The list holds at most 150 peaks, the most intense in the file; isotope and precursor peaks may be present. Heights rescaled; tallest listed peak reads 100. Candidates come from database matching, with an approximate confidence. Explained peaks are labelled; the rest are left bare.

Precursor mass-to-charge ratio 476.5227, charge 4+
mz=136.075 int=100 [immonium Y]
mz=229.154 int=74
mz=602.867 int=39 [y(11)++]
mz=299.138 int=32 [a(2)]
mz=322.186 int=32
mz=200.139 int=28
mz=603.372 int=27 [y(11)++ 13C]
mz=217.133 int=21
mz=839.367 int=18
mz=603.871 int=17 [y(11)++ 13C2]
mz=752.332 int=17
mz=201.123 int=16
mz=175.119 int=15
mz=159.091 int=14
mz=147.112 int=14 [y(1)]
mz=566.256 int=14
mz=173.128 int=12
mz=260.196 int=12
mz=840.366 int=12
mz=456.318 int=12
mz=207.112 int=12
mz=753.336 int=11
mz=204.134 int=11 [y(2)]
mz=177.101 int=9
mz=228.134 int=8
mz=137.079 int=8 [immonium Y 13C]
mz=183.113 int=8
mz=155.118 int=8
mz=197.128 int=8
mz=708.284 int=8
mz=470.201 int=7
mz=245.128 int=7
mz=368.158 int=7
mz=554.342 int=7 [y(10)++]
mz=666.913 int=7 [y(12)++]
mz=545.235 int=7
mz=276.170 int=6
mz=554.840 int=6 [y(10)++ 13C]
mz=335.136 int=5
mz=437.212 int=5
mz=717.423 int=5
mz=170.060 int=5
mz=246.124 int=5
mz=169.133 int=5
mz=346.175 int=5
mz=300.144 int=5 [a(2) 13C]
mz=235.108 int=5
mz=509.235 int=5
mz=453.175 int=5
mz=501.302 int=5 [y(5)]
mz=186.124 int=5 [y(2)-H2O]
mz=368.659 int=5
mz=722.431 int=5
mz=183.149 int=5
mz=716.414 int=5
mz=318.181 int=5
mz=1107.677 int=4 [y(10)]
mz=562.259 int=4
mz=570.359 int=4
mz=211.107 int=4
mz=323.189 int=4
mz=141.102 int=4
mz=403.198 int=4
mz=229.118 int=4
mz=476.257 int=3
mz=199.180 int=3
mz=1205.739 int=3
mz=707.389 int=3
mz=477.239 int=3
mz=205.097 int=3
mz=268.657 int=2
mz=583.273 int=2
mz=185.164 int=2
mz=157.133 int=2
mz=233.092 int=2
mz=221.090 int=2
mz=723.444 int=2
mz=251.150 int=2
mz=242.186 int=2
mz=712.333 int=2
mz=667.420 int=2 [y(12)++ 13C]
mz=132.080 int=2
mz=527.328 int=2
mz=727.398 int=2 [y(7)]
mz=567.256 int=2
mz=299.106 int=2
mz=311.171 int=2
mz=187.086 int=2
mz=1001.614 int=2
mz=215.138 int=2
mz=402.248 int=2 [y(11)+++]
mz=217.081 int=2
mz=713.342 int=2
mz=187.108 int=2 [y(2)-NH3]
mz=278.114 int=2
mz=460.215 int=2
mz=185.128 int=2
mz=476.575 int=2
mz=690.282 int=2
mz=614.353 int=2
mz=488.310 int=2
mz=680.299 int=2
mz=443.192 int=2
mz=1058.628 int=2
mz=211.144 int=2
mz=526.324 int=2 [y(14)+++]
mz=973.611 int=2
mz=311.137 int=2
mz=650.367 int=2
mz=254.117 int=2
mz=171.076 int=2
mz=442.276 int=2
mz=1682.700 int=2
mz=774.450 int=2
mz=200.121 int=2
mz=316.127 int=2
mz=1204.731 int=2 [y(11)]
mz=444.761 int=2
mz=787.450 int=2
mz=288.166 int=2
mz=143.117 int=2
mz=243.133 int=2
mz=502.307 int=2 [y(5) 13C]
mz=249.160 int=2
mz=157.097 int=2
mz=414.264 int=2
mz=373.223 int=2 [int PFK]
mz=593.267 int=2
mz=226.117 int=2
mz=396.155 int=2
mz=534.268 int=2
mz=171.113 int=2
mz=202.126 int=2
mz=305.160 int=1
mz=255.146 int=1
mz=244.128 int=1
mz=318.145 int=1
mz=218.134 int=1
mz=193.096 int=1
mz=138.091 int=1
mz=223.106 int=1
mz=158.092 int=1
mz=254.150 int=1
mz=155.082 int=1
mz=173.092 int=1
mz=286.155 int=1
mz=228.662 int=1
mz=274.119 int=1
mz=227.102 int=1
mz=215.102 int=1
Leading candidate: YYPFKPPIK(+42.05)PESPLGK
Estimated confidence: leaning
Precursor neutral mass: 1902.062 Da

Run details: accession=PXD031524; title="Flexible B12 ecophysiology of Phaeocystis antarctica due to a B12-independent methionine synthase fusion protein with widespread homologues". Sample species: Phaeocystis antarctica. Cleavage enzyme: trypsin. The data come from Q Exactive.